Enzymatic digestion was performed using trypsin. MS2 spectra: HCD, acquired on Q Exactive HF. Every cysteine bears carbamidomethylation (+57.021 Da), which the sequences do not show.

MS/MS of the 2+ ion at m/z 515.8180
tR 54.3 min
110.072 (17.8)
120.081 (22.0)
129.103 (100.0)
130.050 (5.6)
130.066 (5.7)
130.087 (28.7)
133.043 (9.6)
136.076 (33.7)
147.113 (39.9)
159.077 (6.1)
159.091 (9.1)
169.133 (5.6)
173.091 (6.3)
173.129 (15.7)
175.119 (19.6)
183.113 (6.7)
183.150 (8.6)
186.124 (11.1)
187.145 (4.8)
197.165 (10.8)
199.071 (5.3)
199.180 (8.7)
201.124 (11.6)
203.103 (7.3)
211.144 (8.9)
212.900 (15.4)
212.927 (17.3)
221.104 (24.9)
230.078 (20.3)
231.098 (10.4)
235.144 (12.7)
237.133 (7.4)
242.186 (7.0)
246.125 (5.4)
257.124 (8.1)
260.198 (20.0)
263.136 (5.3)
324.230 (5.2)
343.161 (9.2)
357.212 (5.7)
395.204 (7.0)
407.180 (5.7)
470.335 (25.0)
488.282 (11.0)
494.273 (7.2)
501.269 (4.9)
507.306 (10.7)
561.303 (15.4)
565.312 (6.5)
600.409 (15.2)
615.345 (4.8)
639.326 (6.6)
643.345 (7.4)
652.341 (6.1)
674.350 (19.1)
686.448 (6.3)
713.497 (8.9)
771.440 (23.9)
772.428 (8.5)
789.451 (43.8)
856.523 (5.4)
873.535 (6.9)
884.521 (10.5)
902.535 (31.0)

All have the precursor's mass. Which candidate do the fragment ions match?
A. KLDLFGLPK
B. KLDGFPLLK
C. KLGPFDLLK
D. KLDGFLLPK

B - KLDGFPLLK. Matching b and y ions: 6 for A, 10 for B, 7 for C and 8 for D.

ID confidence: high, 99%
Explained peaks:
147.113 → y1
260.198 → y2
470.335 → y4
789.451 → y7
902.535 → y8
242.186 → b2
357.212 → b3
561.303 → b5
771.440 → b7
884.521 → b8
129.103 → y1-H2O
130.087 → y1-NH3
772.428 → y7-NH3
507.306 → prec-NH3++
324.230 → internal PLL
120.081 → Imm-F